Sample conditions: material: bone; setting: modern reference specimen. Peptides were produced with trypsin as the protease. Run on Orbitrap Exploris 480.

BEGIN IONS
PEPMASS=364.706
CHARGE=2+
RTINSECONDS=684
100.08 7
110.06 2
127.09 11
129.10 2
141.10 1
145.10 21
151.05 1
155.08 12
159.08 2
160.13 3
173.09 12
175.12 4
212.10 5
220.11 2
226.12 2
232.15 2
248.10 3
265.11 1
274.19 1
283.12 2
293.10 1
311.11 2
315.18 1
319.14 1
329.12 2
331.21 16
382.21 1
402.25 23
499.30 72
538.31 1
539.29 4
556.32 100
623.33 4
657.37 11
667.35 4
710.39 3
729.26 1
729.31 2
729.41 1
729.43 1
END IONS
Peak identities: 175.12 y1, 274.19 y2, 331.21 y3, 402.25 y4, 499.30 y5, 556.32 y6, 657.37 y7, 173.09 b2, 539.29 y6-NH3, 155.08 b2-H2O, 212.10 b3-H2O, 145.10 a2, 159.08 int TG, 226.12 int GPA
Plausible peptides:
1. ATGPAGVR | 99%
Mods: none | Chemical formula: C30H53N11O10 | Backbone bonds with an ion: 7 of 7 | Stretches of unproven order: none